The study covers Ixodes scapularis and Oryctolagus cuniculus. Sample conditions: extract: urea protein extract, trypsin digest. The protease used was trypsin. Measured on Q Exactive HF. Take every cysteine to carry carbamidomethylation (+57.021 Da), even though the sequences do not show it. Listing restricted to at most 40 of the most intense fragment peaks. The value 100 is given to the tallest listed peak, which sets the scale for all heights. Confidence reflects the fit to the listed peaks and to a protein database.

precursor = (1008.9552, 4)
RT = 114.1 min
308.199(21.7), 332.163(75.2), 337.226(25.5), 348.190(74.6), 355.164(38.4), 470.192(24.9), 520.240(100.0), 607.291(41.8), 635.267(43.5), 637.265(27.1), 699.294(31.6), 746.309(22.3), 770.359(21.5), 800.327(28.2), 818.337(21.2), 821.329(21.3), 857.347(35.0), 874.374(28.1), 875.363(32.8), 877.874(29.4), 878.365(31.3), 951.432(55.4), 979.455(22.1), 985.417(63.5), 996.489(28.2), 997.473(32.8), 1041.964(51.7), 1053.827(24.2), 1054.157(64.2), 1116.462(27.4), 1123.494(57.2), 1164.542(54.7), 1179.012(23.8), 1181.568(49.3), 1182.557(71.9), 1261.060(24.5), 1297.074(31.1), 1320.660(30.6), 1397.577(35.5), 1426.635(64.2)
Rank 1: GGAPQENYGPPIPYAFQYLSQLEDGSHSHEQN[+0.9840]GDGSGK
Probability: 0.90
Could also be: none
PTMs: deamidation on N32 | Molecular formula: C175H250N48O63 | Mass error: +2.0 ppm | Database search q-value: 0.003 | Protein: Cuticular protein, putative (8026846, B7PA48) | Organism: Ixodes scapularis | Observed mass: 4031.792 Da | Order not fixed by the main ion series: G1-G9, P10-I12, P13-A15, F16-Q17, S20-Q21, E23-D24, G25-H27, S28-Q31, G33-D34, G35-K38
Fragment ions:
ion	m/z
y4+	348.190
y6+	520.240
y7+	635.267
y11+	1116.462
y14+	1397.577
y14++	699.294
y16++	821.329
y17++	877.874
y19++	985.417
y20++	1041.964
y21++	1123.494
y23++	1261.060
y26++	1426.635
y26+++	951.432
y29+++	1053.827
b9+	874.374
b12+	1181.568
y8-NH3+	746.309
y22-NH3++	1179.012
b7-NH3+	637.265
b8-NH3+	800.327
b9-NH3+	857.347
b12-NH3+	1164.542
internal-PPI	308.199
internal-PYA	332.163
internal-PQE	355.164
internal-PYAFQ	607.291
internal-PYAFQY	770.359
y29+++ 13C	1054.157